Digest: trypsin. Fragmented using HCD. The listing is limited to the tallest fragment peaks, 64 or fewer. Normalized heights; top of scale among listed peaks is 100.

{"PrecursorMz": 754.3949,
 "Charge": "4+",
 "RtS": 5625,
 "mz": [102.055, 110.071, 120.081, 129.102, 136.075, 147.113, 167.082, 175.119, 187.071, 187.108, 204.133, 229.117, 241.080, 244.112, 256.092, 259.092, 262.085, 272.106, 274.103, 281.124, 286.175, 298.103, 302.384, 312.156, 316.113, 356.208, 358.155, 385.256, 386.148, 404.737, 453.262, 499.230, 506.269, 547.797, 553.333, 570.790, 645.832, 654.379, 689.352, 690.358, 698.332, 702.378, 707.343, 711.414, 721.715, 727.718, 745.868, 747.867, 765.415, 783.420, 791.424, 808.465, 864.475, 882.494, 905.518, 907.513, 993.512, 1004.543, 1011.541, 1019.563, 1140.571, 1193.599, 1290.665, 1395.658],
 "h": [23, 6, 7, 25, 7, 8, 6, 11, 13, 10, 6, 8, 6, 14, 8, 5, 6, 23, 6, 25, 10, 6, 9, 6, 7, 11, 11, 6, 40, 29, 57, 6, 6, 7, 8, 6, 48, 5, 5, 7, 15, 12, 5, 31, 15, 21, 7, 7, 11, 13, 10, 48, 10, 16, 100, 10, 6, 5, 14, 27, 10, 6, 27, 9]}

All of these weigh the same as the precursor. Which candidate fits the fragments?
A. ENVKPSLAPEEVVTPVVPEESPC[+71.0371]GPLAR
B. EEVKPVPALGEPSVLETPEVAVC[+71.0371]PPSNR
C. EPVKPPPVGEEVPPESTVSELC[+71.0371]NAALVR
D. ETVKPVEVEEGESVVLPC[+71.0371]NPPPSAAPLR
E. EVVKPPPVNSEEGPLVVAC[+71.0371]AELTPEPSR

D, sequence ETVKPVEVEEGESVVLPC[+71.0371]NPPPSAAPLR. b and y ions matched: 1 for A, 3 for B, 2 for C, 21 for D and 3 for E.

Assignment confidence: strong
Fragment assignments:
- 102.055: a1+
- 175.119: y1+
- 187.071: int EG
- 187.108: int SV
- 229.117: int VE
- 241.080: int EE-H2O
- 244.112: int PC[+71.0371]-CO
- 256.092: int GES-H2O
- 259.092: int EE
- 272.106: int PC[+71.0371]
- 274.103: int GES
- 286.175: int SVV
- 298.103: int EEG-H2O
- 312.156: b3-H2O+
- 316.113: int EEG
- 356.208: y7++
- 358.155: int EVE
- 385.256: y3+
- 386.148: int PC[+71.0371]N
- 404.737: y8++
- 453.262: y9++
- 499.230: int LPC[+71.0371]N
- 506.269: b9++
- 570.790: b10++
- 645.832: y12++
- 654.379: b6+
- 698.332: b13-H2O++
- 702.378: y13++
- 707.343: b13++
- 711.414: y7+
- 747.867: b14-H2O++
- 765.415: b7-H2O+
- 783.420: b7+
- 791.424: y8-NH3+
- 808.465: y8+
- 864.475: b8-H2O+
- 882.494: b8+
- 905.518: y9+
- 993.512: b9-H2O+
- 1011.541: b9+
- 1019.563: y10+
- 1140.571: b10+
- 1193.599: y11+
- 1290.665: y12+
- 1395.658: b13-H2O+